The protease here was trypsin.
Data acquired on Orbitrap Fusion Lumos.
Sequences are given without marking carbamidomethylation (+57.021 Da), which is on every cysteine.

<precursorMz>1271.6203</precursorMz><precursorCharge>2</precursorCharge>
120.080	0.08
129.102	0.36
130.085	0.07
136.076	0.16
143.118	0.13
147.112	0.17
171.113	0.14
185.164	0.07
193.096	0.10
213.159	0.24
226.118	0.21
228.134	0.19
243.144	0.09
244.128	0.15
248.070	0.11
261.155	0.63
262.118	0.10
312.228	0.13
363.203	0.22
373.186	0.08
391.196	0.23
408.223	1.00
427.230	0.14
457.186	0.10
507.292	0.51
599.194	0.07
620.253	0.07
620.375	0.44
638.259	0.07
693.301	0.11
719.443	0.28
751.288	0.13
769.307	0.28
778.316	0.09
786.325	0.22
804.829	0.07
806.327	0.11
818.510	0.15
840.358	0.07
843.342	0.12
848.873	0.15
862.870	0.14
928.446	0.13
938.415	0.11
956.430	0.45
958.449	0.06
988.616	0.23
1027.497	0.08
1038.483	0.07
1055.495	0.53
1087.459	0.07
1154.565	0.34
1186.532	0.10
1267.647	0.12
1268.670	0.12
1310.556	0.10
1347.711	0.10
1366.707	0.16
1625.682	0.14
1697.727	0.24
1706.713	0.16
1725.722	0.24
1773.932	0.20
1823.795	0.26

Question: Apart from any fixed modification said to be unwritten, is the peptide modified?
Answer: No reportable modification.

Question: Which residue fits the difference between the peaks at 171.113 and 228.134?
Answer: The gap comes to 57.021. The residue that fits is glycine (G), residue mass 57.021.

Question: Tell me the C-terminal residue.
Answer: K, lysine.

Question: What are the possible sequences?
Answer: AVGYSCMPSNKDEDGLVVLVFNK - 99%

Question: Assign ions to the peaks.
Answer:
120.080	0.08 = F immonium
129.102	0.36 = y1-H2O
130.085	0.07 = y1-NH3
136.076	0.16 = Y immonium
143.118	0.13 = a2
147.112	0.17 = y1
171.113	0.14 = b2
185.164	0.07 = internal-LV-CO
193.096	0.10 = n/a
213.159	0.24 = internal-LV
226.118	0.21 = n/a
228.134	0.19 = b3
243.144	0.09 = y2-H2O
244.128	0.15 = y2-NH3
248.070	0.11 = internal-SC
261.155	0.63 = y2
262.118	0.10 = internal-FN
312.228	0.13 = internal-LVV
363.203	0.22 = a4
373.186	0.08 = b4-H2O
391.196	0.23 = b4
408.223	1.00 = y3
427.230	0.14 = internal-PSNK
457.186	0.10 = n/a
507.292	0.51 = y4
599.194	0.07 = n/a
620.253	0.07 = b6-H2O
620.375	0.44 = y5
638.259	0.07 = b6
693.301	0.11 = n/a
719.443	0.28 = y6
751.288	0.13 = b7-H2O
769.307	0.28 = n/a
778.316	0.09 = n/a
786.325	0.22 = n/a
804.829	0.07 = n/a
806.327	0.11 = b15++
818.510	0.15 = y7
840.358	0.07 = n/a
843.342	0.12 = n/a
848.873	0.15 = n/a
862.870	0.14 = b16++
928.446	0.13 = n/a
938.415	0.11 = n/a
956.430	0.45 = n/a
958.449	0.06 = n/a
988.616	0.23 = y9
1027.497	0.08 = n/a
1038.483	0.07 = n/a
1055.495	0.53 = n/a
1087.459	0.07 = n/a
1154.565	0.34 = n/a
1186.532	0.10 = n/a
1267.647	0.12 = n/a
1268.670	0.12 = n/a
1310.556	0.10 = b12
1347.711	0.10 = y12
1366.707	0.16 = n/a
1625.682	0.14 = n/a
1697.727	0.24 = n/a
1706.713	0.16 = b16-H2O
1725.722	0.24 = n/a
1773.932	0.20 = y16
1823.795	0.26 = b17